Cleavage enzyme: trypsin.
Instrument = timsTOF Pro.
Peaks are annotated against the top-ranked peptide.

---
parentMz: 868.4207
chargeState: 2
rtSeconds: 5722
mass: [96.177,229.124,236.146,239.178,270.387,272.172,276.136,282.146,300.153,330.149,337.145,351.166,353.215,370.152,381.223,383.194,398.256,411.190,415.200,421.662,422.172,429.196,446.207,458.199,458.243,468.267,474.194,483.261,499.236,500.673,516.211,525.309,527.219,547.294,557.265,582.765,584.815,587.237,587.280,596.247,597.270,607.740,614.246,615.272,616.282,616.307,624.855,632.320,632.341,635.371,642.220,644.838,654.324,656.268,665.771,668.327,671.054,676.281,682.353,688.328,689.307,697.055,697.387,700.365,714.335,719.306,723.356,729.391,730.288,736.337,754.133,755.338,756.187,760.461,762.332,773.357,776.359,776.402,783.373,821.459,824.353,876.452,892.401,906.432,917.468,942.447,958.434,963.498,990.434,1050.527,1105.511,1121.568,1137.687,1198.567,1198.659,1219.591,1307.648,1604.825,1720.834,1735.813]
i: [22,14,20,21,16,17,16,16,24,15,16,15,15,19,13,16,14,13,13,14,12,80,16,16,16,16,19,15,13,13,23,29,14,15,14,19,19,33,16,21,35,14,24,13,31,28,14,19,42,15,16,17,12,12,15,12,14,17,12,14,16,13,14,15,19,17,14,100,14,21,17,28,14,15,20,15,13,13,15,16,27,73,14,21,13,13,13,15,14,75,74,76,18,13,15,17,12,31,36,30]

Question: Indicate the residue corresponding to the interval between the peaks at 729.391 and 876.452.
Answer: The difference is 147.061, which corresponds to phenylalanine (F), residue mass 147.068.

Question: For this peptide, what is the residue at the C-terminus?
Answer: That is tryptophan (W).

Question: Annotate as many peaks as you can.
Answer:
632.34 → y5
729.39 → y6
876.45 → y7
963.50 → y8
1050.53 → y9
1121.57 → y10
1307.65 → y11
654.32 → y11(2+)
300.15 → b3
429.20 → b4
615.27 → b5
773.36 → b7
282.15 → b3-H2O
411.19 → b4-H2O
597.27 → b5-H2O
755.34 → b7-H2O
587.28 → a5

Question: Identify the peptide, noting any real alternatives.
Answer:
1. EVAEWASSFPLADKW [very high, 99%]

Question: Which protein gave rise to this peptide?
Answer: Probable serine hydroxymethyltransferase, cytosolic (SPAC24C9.12c, O13972), residues 453 to 467.